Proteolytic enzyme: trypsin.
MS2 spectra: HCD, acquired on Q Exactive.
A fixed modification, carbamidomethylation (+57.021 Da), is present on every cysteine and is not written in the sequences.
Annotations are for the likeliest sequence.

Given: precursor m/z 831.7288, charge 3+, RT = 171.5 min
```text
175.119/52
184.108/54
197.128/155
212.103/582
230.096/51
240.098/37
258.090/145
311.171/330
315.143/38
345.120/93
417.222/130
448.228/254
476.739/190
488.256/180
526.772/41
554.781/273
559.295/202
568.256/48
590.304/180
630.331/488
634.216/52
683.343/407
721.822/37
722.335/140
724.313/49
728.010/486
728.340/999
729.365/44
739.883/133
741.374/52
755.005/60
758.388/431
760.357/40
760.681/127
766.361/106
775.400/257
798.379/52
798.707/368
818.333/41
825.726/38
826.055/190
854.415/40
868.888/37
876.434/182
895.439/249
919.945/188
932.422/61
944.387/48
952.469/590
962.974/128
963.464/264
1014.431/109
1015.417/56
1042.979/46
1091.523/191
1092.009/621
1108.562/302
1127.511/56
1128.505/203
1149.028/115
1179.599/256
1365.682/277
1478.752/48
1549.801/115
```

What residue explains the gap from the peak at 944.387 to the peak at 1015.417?
Here the gap is 71.030, a match for alanine (A) with its residue mass of 71.037.

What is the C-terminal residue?
Arginine, R.

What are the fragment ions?
175.119 is y1 +R | 417.222 is y5 | 488.256 is y6 +A | 559.295 is y7 +A | 630.331 is y8 +A | 758.388 is y9 +Q | 895.439 is y10 +H | 448.228 is y10²⁺ | 952.469 is y11 +G | 476.739 is y11²⁺ | 1108.562 is y13 +GV | 554.781 is y13²⁺ | 1179.599 is y14 +A | 590.304 is y14²⁺ | 1365.682 is y15 +W | 683.343 is y15²⁺ | 1478.752 is y16 +I | 739.883 is y16²⁺ | 1549.801 is y17 +A | 775.400 is y17²⁺ | 876.434 is y19²⁺ +SN[+0.9840] | 919.945 is y20²⁺ +S | 963.464 is y21²⁺ +S | 1092.009 is y23²⁺ +PC | 728.340 is y23³⁺ | 1149.028 is y24²⁺ +N | 798.707 is y25³⁺ +P | 197.128 is b2 +VP | 311.171 is b3 +N | 568.256 is b5 +PC | 944.387 is b9 | 1015.417 is b10 +A | 1128.505 is b11 +I | 932.422 is b18²⁺ | 741.374 is y9-NH3 | 1091.523 is y13-NH3 | 724.313 is b7-H2O | 825.726 is precursor-H2O³⁺ | 826.055 is precursor-NH3³⁺ | 184.108 is int PN-CO | 212.103 is int PN | 230.096 is int PC-CO | 258.090 is int PC | 315.143 is int WAG | 345.120 is int PCS | 634.216 is int PCSSSN[+0.9840]

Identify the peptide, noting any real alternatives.
VPNPCSSSN[+0.9840]AIWAGVGHQAAAGGGAR - fairly high